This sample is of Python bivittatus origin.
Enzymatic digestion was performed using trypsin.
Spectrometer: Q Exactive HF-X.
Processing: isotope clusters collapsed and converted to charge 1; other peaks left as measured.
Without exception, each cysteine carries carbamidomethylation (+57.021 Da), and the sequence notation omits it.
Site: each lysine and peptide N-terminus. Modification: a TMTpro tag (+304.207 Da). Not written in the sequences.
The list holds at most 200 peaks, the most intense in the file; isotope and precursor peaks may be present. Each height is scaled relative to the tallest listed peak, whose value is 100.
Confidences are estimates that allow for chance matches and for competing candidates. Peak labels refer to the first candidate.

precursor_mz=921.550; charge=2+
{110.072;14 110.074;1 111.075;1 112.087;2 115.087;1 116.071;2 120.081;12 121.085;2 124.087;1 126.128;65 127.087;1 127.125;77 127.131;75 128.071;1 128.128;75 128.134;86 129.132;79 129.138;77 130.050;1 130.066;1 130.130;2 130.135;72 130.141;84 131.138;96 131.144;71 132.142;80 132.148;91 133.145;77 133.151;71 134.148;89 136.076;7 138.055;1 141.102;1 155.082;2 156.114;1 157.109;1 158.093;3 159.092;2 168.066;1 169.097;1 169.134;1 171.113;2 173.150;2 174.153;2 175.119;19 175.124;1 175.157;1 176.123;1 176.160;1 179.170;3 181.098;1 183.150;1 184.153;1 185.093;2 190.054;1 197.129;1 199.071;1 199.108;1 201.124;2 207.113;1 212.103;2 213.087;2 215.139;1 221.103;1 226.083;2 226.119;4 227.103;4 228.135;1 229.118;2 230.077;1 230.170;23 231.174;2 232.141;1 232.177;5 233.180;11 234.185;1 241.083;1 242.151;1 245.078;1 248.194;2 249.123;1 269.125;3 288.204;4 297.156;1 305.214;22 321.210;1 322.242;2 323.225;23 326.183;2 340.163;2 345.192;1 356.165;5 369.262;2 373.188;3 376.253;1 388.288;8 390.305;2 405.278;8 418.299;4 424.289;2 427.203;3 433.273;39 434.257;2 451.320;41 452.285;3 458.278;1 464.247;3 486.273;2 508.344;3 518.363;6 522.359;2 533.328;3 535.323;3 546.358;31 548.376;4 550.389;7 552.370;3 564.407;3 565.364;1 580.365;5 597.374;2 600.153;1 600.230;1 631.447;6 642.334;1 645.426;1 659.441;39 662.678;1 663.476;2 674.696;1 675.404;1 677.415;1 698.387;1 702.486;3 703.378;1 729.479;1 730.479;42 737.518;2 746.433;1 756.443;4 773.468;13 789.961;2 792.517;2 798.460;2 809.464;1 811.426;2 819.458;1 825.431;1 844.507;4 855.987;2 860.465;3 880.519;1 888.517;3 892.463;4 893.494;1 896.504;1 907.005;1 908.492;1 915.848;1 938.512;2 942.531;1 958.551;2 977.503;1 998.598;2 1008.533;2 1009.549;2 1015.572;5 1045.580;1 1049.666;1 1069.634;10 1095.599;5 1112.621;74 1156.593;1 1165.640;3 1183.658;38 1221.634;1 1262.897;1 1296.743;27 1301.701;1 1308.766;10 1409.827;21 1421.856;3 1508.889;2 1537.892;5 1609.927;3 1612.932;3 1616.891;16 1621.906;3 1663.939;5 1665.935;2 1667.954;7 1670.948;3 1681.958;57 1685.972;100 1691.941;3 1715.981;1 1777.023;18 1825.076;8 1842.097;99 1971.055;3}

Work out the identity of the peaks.
1842.097 (prec) | 131.138 (tag reporter) | 132.148 (tag reporter) | 134.148 (tag reporter) | 128.134 (tag reporter) | 130.141 (tag reporter) | 132.142 (tag reporter) | 129.132 (tag reporter) | 133.145 (tag reporter) | 127.125 (tag reporter) | 129.138 (tag reporter) | 128.128 (tag reporter) | 127.131 (tag reporter) | 1112.621 (y11) | 130.135 (tag reporter) | 131.144 (tag reporter) | 133.151 (tag reporter) | 126.128 (tag reporter) | 730.479 (b4) | 433.273 (b1) | 659.441 (b3) | 1183.658 (y12) | 546.358 (b2) | 1296.743 (y13) | 305.214 (tag ion) | 1409.827 (y14) | 175.119 (y1) | 773.468 (y7) | 120.081 (imm F) | 1069.634 (b8) | 405.278 (a1) | 631.447 (a3) | 518.363 (a2) | 1095.599 (y11-NH3) | 1015.572 (y10) | 226.119 (int(APG)) | 756.443 (y7-NH3) | 288.204 (y2) | 844.507 (y8) | 373.188 (int(PGAF)) | 269.125 (int(PGN)) | 702.486 (a4) | 158.093 (y1-NH3) | 486.273 (int(PGAFL)) | 121.085 (imm F iso1) | 998.598 (b7) | 155.082 (int(PG)) | 340.163 (int(APGN)) | 958.551 (y9) | 112.087 (imm R-NH3) | 130.130 (tag reporter) | 297.156 (int(APGA)) | 157.109 (y1-H2O) | 141.102 (int(AP-CO)) | 169.097 (int(AP)) | 176.123 (y1 iso1) | 127.087 (int(PG-CO))

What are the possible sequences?
QLLAPGNAPGAFLIR, secure

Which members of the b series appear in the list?
b1, b2, b3, b4, b7 and b8.